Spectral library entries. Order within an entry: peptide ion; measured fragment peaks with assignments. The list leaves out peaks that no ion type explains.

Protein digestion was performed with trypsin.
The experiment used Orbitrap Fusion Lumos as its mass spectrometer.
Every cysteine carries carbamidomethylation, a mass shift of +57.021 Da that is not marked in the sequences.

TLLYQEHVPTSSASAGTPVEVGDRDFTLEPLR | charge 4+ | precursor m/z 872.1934
(101.070, 24) "immonium Q"
(110.071, 23) "immonium H"
(131.081, 25) "int(SA-28)"
(136.075, 34) "immonium Y"
(159.076, 27) "int(SA)"
(175.119, 70) "y1"
(187.144, 451) "a2"
(197.128, 23) "b2-18"
(215.139, 290) "b2"
(237.134, 23) "int(HV)"
(267.109, 32) "int(EH)"
(326.170, 22) "int(PVE)"
(328.222, 79) "b3"
(366.178, 38) "int(EHV)"
(368.229, 48) "y3-17"
(385.255, 171) "y3"
(395.168, 34) "int(QEH)"
(558.230, 58) "int(YQEH)"
(857.448, 27) "a7"
(875.498, 101) "y7"
(885.448, 100) "b7"
(956.518, 45) "a8"
(984.510, 192) "b8"
(1021.010, 54) "y19-18(2+)"
(1057.040, 24) "y20-17(2+)"
(1146.630, 111) "y9"
(1152.567, 35) "y22(2+)"
(1417.742, 162) "y12"
(1546.787, 135) "y13"
(1645.855, 88) "y14"
(1742.905, 999) "y15"
(1843.947, 133) "y16"
(1882.969, 157) "y17-18"
(1900.972, 847) "y17"
(1954.010, 38) "y18-18"
(1972.012, 423) "y18"
(2042.032, 100) "y19-17"
(2059.042, 680) "y19"
(2130.084, 178) "y20"
(2405.195, 40) "y23"
(2484.227, 314) "y24-18"
(2502.243, 831) "y24"
(2601.291, 50) "y25"
Confidence: 99%

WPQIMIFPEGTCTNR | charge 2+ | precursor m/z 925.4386
(101.071, 100) "immonium Q"
(159.091, 133) "immonium W"
(175.119, 48) "y1"
(198.124, 60) "int(PQ-28)"
(214.154, 55) "int(QI-28)"
(217.136, 44) "int(IM-28)"
(226.118, 390) "int(PQ)"
(242.149, 49) "int(QI)"
(245.130, 44) "int(IM)"
(256.144, 87) "a2"
(284.140, 91) "b2"
(339.202, 322) "int(PQI)"
(373.190, 53) "y3-17"
(385.171, 40) "int(PEGT)"
(395.169, 51) "b3-17"
(412.197, 225) "b3"
(470.242, 223) "int(PQIM)"
(497.287, 62) "a4"
(508.260, 52) "b4-17"
(525.282, 79) "b4"
(583.327, 60) "int(PQIMI)"
(656.323, 74) "b5"
(708.307, 266) "y6"
(751.390, 33) "b6-18"
(837.354, 32) "y7"
(917.380, 123) "y8-17"
(934.402, 999) "y8"
(1063.464, 35) "y9-18"
(1064.453, 46) "y9-17"
(1081.470, 876) "y9"
(1194.554, 514) "y10"
(1325.595, 585) "y11"
(1438.673, 329) "y12"
(1566.725, 157) "y13"
Confidence: 99%

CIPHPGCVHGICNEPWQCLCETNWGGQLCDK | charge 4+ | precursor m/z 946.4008
(101.071, 46) "immonium Q"
(110.071, 48) "immonium H"
(129.102, 49) "y1-18"
(133.043, 161) "a1"
(147.112, 64) "y1"
(159.091, 240) "immonium W"
(207.124, 99) "int(PH-28)"
(235.118, 328) "int(PH)"
(243.109, 60) "int(GGQ)"
(246.126, 453) "a2"
(256.143, 86) "int(PW-28)"
(262.140, 119) "y2"
(274.121, 195) "b2"
(284.139, 100) "int(PW)"
(290.079, 93) "int(CE)"
(391.129, 59) "int(CET)"
(402.179, 46) "int(QCL)"
(412.199, 150) "int(PWQ)"
(422.169, 341) "y3"
(508.230, 145) "b4"
(535.254, 228) "y4"
(663.312, 47) "y5"
(720.335, 244) "y6"
(751.829, 126) "b13(2+)"
(777.355, 679) "y7"
(807.836, 79) "b14-17(2+)"
(921.402, 50) "b8"
(949.398, 49) "b16-17(2+)"
(963.428, 344) "y8"
(1013.434, 62) "b17-17(2+)"
(1060.448, 42) "y9-17"
(1077.474, 185) "y9"
(1115.492, 58) "b10"
(1178.528, 174) "y10"
(1307.573, 112) "y11"
(1467.595, 115) "y12"
(1603.694, 90) "a14"
(1631.681, 999) "b14"
(1728.741, 133) "b15"
(1914.813, 317) "b16"
(2042.881, 264) "b17"
(2202.914, 140) "b18"
(2315.990, 95) "b19"
Confidence: 99%